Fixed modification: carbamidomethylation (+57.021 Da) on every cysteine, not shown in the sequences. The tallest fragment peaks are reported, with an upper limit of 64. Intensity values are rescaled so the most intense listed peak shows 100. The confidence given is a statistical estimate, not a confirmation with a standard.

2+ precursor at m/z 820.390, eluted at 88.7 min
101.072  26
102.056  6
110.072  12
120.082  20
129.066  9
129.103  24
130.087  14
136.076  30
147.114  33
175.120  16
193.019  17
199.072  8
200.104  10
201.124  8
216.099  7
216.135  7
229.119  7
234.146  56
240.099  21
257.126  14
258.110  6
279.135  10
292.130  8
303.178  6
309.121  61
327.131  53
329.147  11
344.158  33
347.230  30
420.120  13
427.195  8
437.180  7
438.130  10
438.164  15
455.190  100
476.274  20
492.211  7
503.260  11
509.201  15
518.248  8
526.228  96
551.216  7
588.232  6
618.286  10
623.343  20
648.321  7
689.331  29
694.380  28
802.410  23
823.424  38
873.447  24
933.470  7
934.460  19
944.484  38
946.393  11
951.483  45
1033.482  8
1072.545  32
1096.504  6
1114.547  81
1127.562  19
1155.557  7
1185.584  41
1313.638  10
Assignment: [-17.0265]-QSQQAYQEAFEISK (near certain, 99%)
Modifications: cyclisation to pyroglutamate on the N-terminus | Calculated monoisotopic mass: 1638.7526 Da | Matched intensity: 76% | Cleavages seen: 12 of 13 | Protein: 14-3-3 protein zeta/delta (YWHAZ, P63104) | Protein's organism: Homo sapiens | Measured neutral mass: 1638.765 Da
Fragment ions: 101.072: imm Q, 102.056: imm E, 120.082: imm F, 129.103: y1-H2O+, 130.087: y1-NH3+, 136.076: imm Y, 147.114: y1+, 199.072: b2+, 200.104: internal-QA, 201.124: internal-IS, 216.099: internal-SQ, 216.135: y2-H2O+, 234.146: y2+, 240.099: internal-QE-H2O, 257.126: internal-QQ, 258.110: internal-QE, 292.130: internal-YQ, 309.121: b3-H2O+, 327.131: b3+, 329.147: internal-QEA, 344.158: internal-SQQ, 347.230: y3+, 427.195: a4+, 437.180: b4-H2O+, 438.164: b4-NH3+, 455.190: b4+, 476.274: y4+, 492.211: internal-AYQE, 509.201: b5-NH3+, 526.228: b5+, 623.343: y5+, 648.321: y11-H2O++, 694.380: y6+, 823.424: y7+, 933.470: y8-H2O+, 934.460: y8-NH3+, 946.393: b8+, 951.483: y8+, 1114.547: y9+, 1185.584: y10+, 1313.638: y11+

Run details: The biological source of the sample is Homo sapiens. Sample conditions: material: saliva; clinical group: healthy; fraction: 2. Fragmentation = HCD.